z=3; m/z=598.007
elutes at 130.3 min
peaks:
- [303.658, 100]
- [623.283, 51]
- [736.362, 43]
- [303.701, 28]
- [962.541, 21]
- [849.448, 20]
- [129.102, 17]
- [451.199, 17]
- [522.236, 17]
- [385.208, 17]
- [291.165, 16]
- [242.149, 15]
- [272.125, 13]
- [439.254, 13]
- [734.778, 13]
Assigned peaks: 291.165 -> y3+ | 451.199 -> y4+ | 522.236 -> y5+ | 623.283 -> y6+ | 736.362 -> y7+ | 849.448 -> y8+ | 962.541 -> y9+ | 242.149 -> b3+ | 129.102 -> y1-H2O+
ID: IGAVAFASILLLTAC[Carbamidomethyl]GSK
Estimated confidence: probable
Modifications: carbamidomethylation on C15
Formula: C81H138N20O23S
Calculated monoisotopic mass: 1790.9964 Da
Matched intensity: 54%
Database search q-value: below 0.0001
Stretches of unproven order: I1-A3, V4-I9, G16-K18

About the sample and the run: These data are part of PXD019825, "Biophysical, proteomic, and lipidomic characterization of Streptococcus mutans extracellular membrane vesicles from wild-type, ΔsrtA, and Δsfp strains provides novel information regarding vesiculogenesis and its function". Organism(s): Streptococcus mutans serotype C. Conditions of this sample: material: cytoplasmic membrane; medium: Terleckyj defined medium; genotype: wild type. The protease used was trypsin. MS used: Q Exactive HF.